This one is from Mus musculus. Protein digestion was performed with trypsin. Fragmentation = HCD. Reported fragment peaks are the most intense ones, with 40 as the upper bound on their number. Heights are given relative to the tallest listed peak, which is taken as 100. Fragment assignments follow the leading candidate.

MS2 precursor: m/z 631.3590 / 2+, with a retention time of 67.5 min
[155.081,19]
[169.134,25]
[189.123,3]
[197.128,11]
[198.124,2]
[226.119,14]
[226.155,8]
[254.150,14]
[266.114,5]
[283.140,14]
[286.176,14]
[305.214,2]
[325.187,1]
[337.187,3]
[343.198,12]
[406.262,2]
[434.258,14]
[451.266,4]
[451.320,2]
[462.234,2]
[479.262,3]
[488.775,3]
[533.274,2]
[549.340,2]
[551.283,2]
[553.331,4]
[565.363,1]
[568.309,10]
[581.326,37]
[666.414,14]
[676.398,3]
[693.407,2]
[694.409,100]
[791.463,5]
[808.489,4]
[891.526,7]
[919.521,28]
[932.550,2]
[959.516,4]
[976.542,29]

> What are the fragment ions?
y2: 189.123
y3: 286.176
y4: 343.198
y6: 568.309
b1: 434.258
b2: 581.326
b3: 694.409
b4: 791.463
b5: 919.521
b6: 976.542
y4-H2O: 325.187
y6-NH3: 551.283
b3-H2O: 676.398
b6-NH3: 959.516
a1: 406.262
a2: 553.331
a3: 666.414
a5: 891.526
int. GP: 155.081
int. PV-CO: 169.134
int. PV: 197.128
int. PQ-CO: 198.124
int. PQ: 226.119
int. GPV: 254.150
int. PQG: 283.140
int. PQGPV: 479.262
intact tag: 305.214

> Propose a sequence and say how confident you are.
1. (tmtpro)-EFLPQGPVA (prob. 99%)

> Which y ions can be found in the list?
y2, y3, y4 and y6.

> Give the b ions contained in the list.
b1, b2, b3, b4, b5 and b6.

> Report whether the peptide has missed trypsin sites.
No missed cleavages.

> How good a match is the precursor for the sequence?
The m/z should be 631.3592 in theory, so the error is -0.3 ppm.